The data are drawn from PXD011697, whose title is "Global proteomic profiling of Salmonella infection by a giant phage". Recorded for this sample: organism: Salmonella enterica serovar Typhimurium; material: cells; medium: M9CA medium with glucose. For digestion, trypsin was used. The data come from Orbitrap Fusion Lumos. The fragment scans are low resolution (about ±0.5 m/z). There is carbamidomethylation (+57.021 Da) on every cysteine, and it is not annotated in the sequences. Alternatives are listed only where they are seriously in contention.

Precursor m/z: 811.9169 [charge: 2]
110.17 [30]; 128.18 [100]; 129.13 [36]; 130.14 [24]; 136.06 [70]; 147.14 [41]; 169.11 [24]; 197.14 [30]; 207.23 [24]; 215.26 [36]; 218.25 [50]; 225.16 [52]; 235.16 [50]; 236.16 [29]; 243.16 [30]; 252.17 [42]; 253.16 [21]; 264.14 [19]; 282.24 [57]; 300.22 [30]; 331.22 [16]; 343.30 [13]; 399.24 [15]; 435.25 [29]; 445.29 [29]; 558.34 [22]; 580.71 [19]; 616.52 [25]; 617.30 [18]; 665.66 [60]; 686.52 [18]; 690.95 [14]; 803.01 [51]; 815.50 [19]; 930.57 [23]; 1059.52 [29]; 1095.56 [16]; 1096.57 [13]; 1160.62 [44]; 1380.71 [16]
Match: [Acetyl]-LSGYTEDEKLNIAK (85%) / another sequence or form (15%)
Monoisotopic mass: 1621.8199 Da | Bond coverage: 12 of 13 | Precursor neutral mass: 1621.819 Da | Residues the ladder does not order: L1-S2
Ion assignments: 147.14 -> y1, 218.25 -> y2, 331.22 -> y3, 445.29 -> y4, 558.34 -> y5, 686.52 -> y6, 815.50 -> y7, 930.57 -> y8, 1059.52 -> y9, 1160.62 -> y10, 1380.71 -> y12, 690.95 -> y12^2, 243.16 -> b2, 300.22 -> b3, 399.24 -> y7-18^2, 225.16 -> b2-18, 282.24 -> b3-18, 128.18 -> a1, 215.26 -> a2, 435.25 -> a4, 580.71 -> y10^2 or b10-18^2, 803.01 -> precursor-18^2, 136.06 -> immonium Y